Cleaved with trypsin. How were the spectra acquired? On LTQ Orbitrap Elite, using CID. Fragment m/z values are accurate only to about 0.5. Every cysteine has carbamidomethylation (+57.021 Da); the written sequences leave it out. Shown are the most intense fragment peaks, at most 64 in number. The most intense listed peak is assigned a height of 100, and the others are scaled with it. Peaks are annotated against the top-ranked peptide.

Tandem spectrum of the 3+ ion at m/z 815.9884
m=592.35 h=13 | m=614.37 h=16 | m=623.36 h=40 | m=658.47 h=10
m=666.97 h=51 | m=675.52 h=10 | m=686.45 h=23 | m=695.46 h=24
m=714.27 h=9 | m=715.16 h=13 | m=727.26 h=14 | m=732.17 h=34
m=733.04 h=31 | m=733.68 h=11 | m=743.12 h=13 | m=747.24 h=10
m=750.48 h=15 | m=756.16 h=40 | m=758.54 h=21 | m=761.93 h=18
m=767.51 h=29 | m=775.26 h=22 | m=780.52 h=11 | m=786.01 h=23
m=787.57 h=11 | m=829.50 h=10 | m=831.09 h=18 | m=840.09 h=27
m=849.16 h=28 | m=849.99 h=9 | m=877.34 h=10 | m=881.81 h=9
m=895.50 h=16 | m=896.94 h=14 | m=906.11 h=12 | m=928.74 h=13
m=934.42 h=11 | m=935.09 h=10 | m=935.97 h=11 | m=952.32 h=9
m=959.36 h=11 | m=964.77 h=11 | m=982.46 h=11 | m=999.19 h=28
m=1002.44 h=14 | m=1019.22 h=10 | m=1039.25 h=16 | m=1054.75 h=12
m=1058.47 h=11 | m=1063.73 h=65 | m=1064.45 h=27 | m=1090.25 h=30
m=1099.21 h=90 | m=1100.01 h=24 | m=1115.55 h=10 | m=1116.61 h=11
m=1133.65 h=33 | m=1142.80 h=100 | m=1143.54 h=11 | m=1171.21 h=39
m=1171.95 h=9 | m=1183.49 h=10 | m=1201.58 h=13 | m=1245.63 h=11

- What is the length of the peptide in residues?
  The peptide is 30 residues long.

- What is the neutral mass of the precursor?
  That works out to 2444.943 Da: (m/z − 1.00728) × 3.

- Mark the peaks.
  1142.80 b28²⁺; 1099.21 b27²⁺; 1063.73 b26²⁺; 666.97 b17²⁺; 623.36 b16²⁺; 1171.21 b29²⁺; 1133.65 b28-H2O²⁺; 767.51 b20²⁺; 999.19 b25²⁺; 849.16 b21²⁺; 695.46 b18²⁺; 750.48 y9; 1002.44 b13; 1201.58 y14; 906.11 b23²⁺; 934.42 b24²⁺; 1245.63 b16; 877.34 b22²⁺; 1183.49 y14-H2O

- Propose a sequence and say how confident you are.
  GGSGGSHGGGSGFGGESGGSYGGGEEASGS, probability 99%

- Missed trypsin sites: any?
  No.

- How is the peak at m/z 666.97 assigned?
  The peak at m/z 666.97 is b17²⁺: the first 17 residues (GGSGGSHGGGSGFGGES), charge 2+.

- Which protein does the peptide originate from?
  Keratin, type I cytoskeletal 9 (KRT9, P35527), residues 580 to 609.

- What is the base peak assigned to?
  The signal at m/z 1142.80 is annotated b28²⁺: the first 28 residues (GGSGGSHGGGSGFGGESGGSYGGGEEAS), charge 2+.